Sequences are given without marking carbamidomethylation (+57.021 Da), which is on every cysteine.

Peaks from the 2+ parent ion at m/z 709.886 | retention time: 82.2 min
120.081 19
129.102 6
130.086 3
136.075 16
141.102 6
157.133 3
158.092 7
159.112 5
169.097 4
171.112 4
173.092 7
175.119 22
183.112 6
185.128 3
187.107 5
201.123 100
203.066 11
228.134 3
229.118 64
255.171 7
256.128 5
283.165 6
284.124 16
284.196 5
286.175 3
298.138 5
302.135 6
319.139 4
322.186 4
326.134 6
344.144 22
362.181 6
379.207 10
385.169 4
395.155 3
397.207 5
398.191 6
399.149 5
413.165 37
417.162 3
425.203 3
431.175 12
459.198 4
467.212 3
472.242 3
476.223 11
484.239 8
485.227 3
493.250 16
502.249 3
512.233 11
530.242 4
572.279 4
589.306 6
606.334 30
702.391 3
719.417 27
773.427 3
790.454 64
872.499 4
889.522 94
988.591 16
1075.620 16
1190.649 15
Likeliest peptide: DLDSVVAILNGFR
Match probability: 99%
Chemical formula: C63H103N17O20
Calculated mass: 1417.7565 Da
Bonds covered: 11 of 12
Protein: Glycosyl transferase, group 2 family protein (TDE_1433, Q73MS4)
Location: 223-235
Taxon: Treponema denticola
Order not fixed by the main ion series: D1-L2
Assignments:
| m/z | ion |
|---|---|
| 120.081 | immonium F |
| 157.133 | int. AI-CO |
| 158.092 | y1-NH3 |
| 159.112 | int. SV-CO |
| 169.097 | int. SV-H2O |
| 171.112 | int. VA |
| 175.119 | y1 |
| 185.128 | int. AI |
| 187.107 | int. SV |
| 201.123 | a2 |
| 203.066 | int. DS |
| 228.134 | int. LN |
| 229.118 | b2 |
| 284.124 | int. DSV-H2O |
| 284.196 | int. VAI |
| 286.175 | int. SVV |
| 302.135 | int. DSV |
| 319.139 | int. NGF |
| 322.186 | y2 |
| 326.134 | b3-H2O |
| 344.144 | b3 |
| 362.181 | y3-NH3 |
| 379.207 | y3 |
| 413.165 | b4-H2O |
| 431.175 | b4 |
| 476.223 | y4-NH3 |
| 493.250 | y4 |
| 502.249 | a5 |
| 512.233 | b5-H2O |
| 530.242 | b5 |
| 589.306 | y5-NH3 |
| 606.334 | y5 |
| 702.391 | y6-NH3 |
| 719.417 | y6 |
| 773.427 | y7-NH3 |
| 790.454 | y7 |
| 872.499 | y8-NH3 |
| 889.522 | y8 |
| 988.591 | y9 |
| 1075.620 | y10 |
| 1190.649 | y11 |

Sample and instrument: Biological source: Treponema denticola ATCC 35405. The sample: strain: ATCC 35405. The digest was prepared with trypsin. Which instrument? Q Exactive.